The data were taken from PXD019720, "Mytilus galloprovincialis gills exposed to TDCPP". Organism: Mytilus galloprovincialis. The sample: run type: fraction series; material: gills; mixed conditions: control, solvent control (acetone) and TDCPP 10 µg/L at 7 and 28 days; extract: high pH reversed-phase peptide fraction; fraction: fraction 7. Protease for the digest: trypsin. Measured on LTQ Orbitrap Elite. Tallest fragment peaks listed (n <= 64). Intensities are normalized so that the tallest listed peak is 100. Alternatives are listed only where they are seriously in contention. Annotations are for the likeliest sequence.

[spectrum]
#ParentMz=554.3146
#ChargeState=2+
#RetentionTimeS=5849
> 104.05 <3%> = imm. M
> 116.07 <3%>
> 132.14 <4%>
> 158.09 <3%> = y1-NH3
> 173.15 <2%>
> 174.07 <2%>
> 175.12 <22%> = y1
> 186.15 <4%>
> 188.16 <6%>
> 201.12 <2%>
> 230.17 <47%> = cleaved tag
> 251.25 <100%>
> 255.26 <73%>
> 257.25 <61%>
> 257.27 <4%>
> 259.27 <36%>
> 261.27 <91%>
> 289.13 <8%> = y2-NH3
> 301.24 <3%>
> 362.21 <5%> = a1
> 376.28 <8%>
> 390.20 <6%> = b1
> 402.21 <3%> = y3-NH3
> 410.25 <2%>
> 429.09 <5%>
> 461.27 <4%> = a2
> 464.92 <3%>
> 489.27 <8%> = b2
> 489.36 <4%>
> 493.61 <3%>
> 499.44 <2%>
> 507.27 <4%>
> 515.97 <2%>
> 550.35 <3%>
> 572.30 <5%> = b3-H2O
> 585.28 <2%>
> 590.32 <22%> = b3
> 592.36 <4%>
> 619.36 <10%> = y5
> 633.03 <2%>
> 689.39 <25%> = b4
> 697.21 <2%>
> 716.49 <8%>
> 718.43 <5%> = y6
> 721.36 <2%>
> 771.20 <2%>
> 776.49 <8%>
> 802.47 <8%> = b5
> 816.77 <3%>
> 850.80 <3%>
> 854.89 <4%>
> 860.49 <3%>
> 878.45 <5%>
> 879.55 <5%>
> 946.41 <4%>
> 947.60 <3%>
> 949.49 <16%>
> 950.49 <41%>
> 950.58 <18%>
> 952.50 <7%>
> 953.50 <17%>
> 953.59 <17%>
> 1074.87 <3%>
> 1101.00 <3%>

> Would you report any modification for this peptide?
Yes, a TMT 6/10/11-plex tag on the N-terminus and carbamidomethylation on C1.

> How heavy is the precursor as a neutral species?
1106.615 Da = 2 × (m/z − 1.00728).

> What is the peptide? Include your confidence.
(+229.16)-C(+57.02)VTVLMR
Conf.: firm
Next best: -

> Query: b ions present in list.
b1, b2, b3, b4 and b5.

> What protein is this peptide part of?
T-complex protein 1 subunit delta (MGAL_10B055591, A0A8B6FRQ3), residues 1283 to 1289.

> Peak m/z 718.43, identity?
The identity of the m/z 718.43 peak is y6: the last 6 residues (VTVLMR), charge 1+.

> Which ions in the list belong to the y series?
y1, y5 and y6.